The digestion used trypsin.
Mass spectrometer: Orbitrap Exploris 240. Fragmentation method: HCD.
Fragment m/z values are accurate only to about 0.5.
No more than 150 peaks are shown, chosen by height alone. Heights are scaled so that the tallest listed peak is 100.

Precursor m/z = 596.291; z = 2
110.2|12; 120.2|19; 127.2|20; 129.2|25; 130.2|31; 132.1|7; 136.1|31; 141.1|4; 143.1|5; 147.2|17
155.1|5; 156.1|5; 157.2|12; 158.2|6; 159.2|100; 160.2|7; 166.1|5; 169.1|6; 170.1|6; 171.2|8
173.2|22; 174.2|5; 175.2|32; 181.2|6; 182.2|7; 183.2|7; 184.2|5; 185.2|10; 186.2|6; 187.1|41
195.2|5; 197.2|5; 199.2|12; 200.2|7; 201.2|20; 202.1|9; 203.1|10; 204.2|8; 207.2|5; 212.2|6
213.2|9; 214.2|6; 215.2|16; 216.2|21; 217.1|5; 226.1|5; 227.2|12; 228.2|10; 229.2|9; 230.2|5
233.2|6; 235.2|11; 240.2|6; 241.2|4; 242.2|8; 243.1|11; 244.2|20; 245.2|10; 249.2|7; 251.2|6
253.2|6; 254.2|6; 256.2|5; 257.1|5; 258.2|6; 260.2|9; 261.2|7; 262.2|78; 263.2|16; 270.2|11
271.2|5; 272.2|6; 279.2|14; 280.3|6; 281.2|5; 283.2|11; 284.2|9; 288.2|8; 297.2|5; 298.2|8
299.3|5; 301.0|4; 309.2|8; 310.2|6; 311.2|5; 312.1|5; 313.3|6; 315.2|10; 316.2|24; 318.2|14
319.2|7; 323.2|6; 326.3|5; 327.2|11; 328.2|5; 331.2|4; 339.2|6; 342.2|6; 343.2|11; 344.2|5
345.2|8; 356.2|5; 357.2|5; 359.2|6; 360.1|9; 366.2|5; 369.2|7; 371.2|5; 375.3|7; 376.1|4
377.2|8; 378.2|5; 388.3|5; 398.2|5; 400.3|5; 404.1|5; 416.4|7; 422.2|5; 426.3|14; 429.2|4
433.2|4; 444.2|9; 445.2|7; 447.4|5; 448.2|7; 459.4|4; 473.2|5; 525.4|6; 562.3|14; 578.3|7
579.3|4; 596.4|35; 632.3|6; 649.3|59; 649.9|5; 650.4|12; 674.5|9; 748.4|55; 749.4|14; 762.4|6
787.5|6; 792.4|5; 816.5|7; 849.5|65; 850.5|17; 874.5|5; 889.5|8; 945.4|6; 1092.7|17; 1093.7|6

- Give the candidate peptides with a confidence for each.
  VGWTVSNADSR [confident]

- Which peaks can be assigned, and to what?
  m/z 129.2: a2
m/z 157.2: b2
m/z 159.2: W immonium
m/z 175.2: y1
m/z 244.2: y2-H2O
m/z 262.2: y2
m/z 315.2: a3
m/z 343.2: b3
m/z 359.2: y3-H2O
m/z 377.2: y3
m/z 426.3: b4-H2O
m/z 444.2: b4
m/z 448.2: y4
m/z 525.4: b5-H2O
m/z 562.3: y5
m/z 632.3: y6-NH3
m/z 649.3: y6
m/z 748.4: y7
m/z 749.4: y7+i
m/z 849.5: y8
m/z 850.5: y8+i
m/z 1092.7: y10
m/z 1093.7: y10+i

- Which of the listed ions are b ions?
  b2, b3 and b4.

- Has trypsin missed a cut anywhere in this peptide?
  Missed sites: 0.